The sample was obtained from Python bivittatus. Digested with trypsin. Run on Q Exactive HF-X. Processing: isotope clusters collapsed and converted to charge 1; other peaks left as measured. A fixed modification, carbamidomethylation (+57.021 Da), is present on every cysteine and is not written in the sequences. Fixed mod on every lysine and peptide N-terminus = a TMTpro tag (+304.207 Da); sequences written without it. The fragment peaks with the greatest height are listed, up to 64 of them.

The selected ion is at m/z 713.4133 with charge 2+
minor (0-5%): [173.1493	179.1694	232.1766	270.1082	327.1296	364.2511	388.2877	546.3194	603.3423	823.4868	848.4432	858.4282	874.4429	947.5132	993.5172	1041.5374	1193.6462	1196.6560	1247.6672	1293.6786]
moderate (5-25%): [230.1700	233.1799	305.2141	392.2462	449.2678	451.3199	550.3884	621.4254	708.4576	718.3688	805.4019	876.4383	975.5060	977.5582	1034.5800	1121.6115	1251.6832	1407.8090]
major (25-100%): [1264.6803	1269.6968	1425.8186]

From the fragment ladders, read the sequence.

For precursor m/z 713.4133 and charge 2+: neutral mass 1424.812 Da.

y ladder from the C-terminus, baseline water + proton = 19.018:
y1 451.3199: +432.3021 = K(+304.21)
y2 550.3884: +99.0685 = V
y3 621.4254: +71.0370 = A
y4 708.4576: +87.0322 = S
y5 823.4868: +115.0292 = D
y7 977.5582: +154.0714 = a gap consistent with G + P
y8 1034.5800: +57.0218 = G
How far from the last y ion to MH+? 391.24 = S with the terminal +304.21

b ions: N-terminus first, starting mass one proton (1.007):
b1 392.2462: +391.2389 = S with the terminal +304.21
b2 449.2678: +57.0216 = G
b3 546.3194: +97.0516 = P
b4 603.3423: +57.0229 = G
b5 718.3688: +115.0265 = D
b6 805.4019: +87.0331 = S
b7 876.4383: +71.0364 = A
b8 975.5060: +99.0677 = V
From the last b ion up to MH+ less water: 432.30 = K(+304.21)

Match = SGPGDSAVK, mass (calc.) = 1424.812 Da.

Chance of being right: 0.99
Interpreted peaks: internal PGD 270.1082, intact tag 305.2141, internal GPGD 327.1296, a1+ 364.2511, b1+ 392.2462, b2+ 449.2678, y1+ 451.3199, b3+ 546.3194, y2+ 550.3884, b4+ 603.3423, y3+ 621.4254, y4+ 708.4576, b5+ 718.3688, b6+ 805.4019, y5+ 823.4868, a7+ 848.4432, b7-H2O+ 858.4282, b7+ 876.4383, a8+ 947.5132, b8+ 975.5060, y7+ 977.5582, y8+ 1034.5800, p+ 1425.8186